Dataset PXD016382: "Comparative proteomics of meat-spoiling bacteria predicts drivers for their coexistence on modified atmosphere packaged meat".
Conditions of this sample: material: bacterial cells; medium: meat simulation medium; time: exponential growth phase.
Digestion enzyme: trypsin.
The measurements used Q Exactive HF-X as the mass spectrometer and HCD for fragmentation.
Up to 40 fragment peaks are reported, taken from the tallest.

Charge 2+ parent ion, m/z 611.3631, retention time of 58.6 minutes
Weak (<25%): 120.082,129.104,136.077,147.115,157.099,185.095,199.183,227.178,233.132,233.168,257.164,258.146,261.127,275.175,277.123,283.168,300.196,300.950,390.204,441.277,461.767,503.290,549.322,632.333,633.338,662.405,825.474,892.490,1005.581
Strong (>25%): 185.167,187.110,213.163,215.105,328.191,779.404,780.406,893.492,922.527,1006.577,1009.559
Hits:
  IVSPYLNLFR: secure, 99%
Modifications: none
Elemental formula: C59H92N14O14
Calculated monoisotopic mass: 1220.6917 Da
Error: +16.3 ppm
Share of listed intensity explained: 26%
Bond coverage: 5 of 9
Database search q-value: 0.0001
Stretches of unproven order: I1-V2, N7-R10
Fragment matches: y8 at 1009.559; a2 at 185.167; b2 at 213.163; y7 at 922.527; y7^2 at 461.767; y5 at 662.405; y6 at 825.474; y4 at 549.322; immonium F at 120.082; b3 at 300.196; immonium Y at 136.077
Another precursor seems to contribute: DVLLFELDQK [z=2] - y1 at 147.115; b2 at 215.105; y2 at 275.175; b3 at 328.191; y3 at 390.204; b4 at 441.277; y4 at 503.290; y5 at 632.333; y6 at 779.404; y7 at 892.490; y8 at 1005.581